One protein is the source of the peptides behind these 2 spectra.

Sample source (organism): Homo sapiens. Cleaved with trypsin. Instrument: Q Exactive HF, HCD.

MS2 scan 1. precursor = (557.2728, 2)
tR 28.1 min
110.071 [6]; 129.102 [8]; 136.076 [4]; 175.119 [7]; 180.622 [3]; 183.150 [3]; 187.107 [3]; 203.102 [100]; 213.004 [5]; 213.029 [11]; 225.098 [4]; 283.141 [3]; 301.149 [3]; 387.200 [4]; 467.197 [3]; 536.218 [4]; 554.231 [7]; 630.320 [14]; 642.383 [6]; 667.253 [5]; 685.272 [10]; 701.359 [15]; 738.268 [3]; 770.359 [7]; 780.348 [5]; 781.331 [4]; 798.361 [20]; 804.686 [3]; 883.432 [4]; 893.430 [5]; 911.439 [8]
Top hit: HSAGNSMLIPS
Conf.: 99%
Competing matches: none found
Ions assigned:
- y2, 203.102
- b8, 798.361
- b7, 685.272
- b9, 911.439
- a8, 770.359
- b6, 554.231
- H immonium, 110.071
- b9-H2O, 893.430
- b8-H2O, 780.348
- b8-NH3, 781.331
- b2, 225.098
- b6-H2O, 536.218
- b5, 467.197

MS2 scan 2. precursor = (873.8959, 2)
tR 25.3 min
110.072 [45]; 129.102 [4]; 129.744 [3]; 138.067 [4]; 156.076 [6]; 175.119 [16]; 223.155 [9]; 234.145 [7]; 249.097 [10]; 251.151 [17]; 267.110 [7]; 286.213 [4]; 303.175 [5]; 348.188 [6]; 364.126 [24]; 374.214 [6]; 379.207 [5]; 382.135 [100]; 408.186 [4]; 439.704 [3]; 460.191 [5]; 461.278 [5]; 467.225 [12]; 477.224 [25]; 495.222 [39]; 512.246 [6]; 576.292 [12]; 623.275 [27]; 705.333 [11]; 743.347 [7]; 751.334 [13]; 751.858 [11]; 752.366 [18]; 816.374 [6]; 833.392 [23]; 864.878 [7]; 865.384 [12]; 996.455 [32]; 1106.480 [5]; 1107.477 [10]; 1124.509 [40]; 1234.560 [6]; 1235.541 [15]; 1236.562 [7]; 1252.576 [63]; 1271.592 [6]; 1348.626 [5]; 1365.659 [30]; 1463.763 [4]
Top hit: DEHLQQYQEVCAQR
Conf.: 99%
Competing matches: none found
Ions assigned:
- b3, 382.135
- y10, 1252.576
- H immonium, 110.072
- y9, 1124.509
- b4, 495.222
- y8, 996.455
- y11, 1365.659
- b5, 623.275
- y4, 477.224
- b3-H2O, 364.126
- y7, 833.392
- y12++ iso1, 752.366
- int(HL), 251.151
- y1, 175.119
- y10-NH3, 1235.541
- b6, 751.334
- y5, 576.292
- precursor-NH3++, 865.384
- a4, 467.225
- y6, 705.333
- y12++, 751.858
- int(EH-H2O), 249.097
- y9-NH3, 1107.477
- int(HL-CO), 223.155
- precursor-H2O++, 864.878
- int(EH), 267.110
- y12-NH3++, 743.347
- y13++, 816.374
- y10-H2O, 1234.560
- y3, 374.214
- y2, 303.175
- int(HLQ), 379.207
- y11-NH3, 1348.626
- y4-NH3, 460.191

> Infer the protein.
FK506-binding protein 15 (FKBP15, Q5T1M5).

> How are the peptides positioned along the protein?
HSAGNSMLIPS (543-553), DEHLQQYQEVCAQR (818-831).

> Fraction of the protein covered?
Residues covered: 25; residues in the protein: 1219; coverage: 2%.